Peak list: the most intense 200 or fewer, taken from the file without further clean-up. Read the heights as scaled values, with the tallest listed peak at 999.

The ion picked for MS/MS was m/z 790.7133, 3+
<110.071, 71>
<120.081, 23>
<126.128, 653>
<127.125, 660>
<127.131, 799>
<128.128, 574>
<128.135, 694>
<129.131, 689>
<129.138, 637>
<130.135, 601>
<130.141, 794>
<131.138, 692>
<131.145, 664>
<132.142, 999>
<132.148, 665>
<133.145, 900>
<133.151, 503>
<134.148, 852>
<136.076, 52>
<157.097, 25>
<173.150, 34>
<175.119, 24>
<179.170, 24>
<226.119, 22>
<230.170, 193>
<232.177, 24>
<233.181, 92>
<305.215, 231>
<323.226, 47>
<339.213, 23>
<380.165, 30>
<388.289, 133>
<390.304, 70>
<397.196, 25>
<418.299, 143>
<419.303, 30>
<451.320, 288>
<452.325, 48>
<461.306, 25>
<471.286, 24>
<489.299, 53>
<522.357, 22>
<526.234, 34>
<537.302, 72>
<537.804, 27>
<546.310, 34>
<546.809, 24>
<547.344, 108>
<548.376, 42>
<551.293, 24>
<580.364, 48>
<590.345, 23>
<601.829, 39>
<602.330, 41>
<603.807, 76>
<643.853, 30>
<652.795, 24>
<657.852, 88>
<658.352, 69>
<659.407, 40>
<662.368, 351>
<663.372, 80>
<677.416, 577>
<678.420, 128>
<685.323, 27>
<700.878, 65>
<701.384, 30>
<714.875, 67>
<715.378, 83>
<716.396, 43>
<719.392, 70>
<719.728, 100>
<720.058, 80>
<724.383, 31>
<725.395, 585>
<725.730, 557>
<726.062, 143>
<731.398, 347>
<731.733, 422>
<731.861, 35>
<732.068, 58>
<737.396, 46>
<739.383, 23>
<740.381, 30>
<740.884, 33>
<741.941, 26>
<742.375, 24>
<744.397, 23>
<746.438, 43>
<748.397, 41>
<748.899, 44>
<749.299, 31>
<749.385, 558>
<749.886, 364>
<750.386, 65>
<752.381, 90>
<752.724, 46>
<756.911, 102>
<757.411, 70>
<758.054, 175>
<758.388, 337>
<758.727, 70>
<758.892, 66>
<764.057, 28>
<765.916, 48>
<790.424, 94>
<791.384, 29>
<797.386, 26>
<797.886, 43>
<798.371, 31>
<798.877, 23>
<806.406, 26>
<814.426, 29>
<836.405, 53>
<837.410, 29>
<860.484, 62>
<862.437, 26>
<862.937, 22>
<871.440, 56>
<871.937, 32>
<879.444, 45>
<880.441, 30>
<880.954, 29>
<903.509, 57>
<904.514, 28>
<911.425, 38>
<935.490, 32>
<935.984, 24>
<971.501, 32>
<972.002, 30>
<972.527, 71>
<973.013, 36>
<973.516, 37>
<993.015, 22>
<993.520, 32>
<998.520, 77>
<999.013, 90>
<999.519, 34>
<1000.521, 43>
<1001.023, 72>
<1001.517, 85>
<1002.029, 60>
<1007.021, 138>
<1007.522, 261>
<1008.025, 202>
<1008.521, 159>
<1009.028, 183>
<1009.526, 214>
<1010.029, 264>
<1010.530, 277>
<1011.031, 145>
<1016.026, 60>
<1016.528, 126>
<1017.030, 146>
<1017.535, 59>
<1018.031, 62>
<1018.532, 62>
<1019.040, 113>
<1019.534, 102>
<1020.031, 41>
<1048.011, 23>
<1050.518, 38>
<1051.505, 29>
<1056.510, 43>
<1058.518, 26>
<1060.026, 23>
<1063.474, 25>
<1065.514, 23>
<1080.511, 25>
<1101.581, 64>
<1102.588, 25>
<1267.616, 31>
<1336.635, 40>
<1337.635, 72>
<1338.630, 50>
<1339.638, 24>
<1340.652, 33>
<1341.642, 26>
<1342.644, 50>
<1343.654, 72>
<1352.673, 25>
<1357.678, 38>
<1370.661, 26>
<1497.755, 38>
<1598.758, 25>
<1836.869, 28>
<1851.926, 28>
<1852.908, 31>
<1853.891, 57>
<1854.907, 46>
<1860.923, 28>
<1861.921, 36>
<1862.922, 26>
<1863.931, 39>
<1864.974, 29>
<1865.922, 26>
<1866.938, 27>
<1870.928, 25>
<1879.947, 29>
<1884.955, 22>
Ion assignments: [(451.320, "y1"), (580.364, "y2"), (677.416, "y3"), (339.213, "y3++"), (418.299, "b1"), (547.344, "b2"), (662.368, "b3"), (903.509, "b5"), (659.407, "y3-H2O"), (746.438, "y4-H3PO4"), (860.484, "y5-H3PO4"), (537.302, "y7-H3PO4++"), (601.829, "y8-H3PO4++"), (685.323, "y9-H3PO4++"), (972.527, "b6-H3PO4"), (1101.581, "b7-H3PO4"), (657.852, "b9-H3PO4++"), (714.875, "b10-H3PO4++"), (798.371, "b11-H3PO4++"), (911.425, "b13-H3PO4++"), (390.304, "a1"), (758.054, "precursor-H3PO4+++"), (305.215, "tag ion"), (126.128, "reporter ion"), (127.125, "reporter ion"), (127.131, "reporter ion"), (128.128, "reporter ion"), (128.135, "reporter ion"), (129.131, "reporter ion"), (129.138, "reporter ion"), (130.135, "reporter ion"), (130.141, "reporter ion"), (131.138, "reporter ion"), (131.145, "reporter ion"), (132.142, "reporter ion"), (132.148, "reporter ion"), (133.145, "reporter ion"), (133.151, "reporter ion"), (134.148, "reporter ion"), (419.303, "b1 M+1"), (452.325, "y1 M+1"), (537.804, "y7-H3PO4++ M+1"), (602.330, "y8-H3PO4++ M+1"), (658.352, "b9-H3PO4++ M+1"), (663.372, "b3 M+1"), (678.420, "y3 M+1"), (715.378, "b10-H3PO4++ M+1"), (758.388, "precursor-H3PO4+++ M+1"), (758.727, "precursor-H3PO4+++ M+2"), (798.877, "b11-H3PO4++ M+1"), (904.514, "b5 M+1"), (1102.588, "b7-H3PO4 M+1")]
Interpretation: [TMTpro]-LEDQLS[Phospho]EGRNS[Phospho]PEK[TMTpro] - almost certain, 99%
PTMs: a TMTpro tag on the N-terminus, phosphorylation on S6, phosphorylation on S11 and a TMTpro tag on K14
Elemental formula: C81[13C]14H160N22[15N]4O39P2
Precursor error: +0.8 ppm
Share of listed intensity explained: 58%
Cleavages seen: 7 of 13
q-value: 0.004
Precursor neutral mass: 2369.118 Da
Order taken from the database: Q4-L5, S6-S11

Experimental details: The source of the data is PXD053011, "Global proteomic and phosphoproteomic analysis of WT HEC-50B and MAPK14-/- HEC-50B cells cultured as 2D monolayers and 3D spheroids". Biological source: Homo sapiens. Sample conditions: strain: HEC-50B; material: cells; time: 12 days culture; extract: phosphopeptides (Fe-NTA enrichment); mixed conditions: wild type and MAPK14 knockout, 2D monolayer and 3D spheroid; fraction: 4. Digest: trypsin. These are HCD spectra acquired on Orbitrap Exploris 480.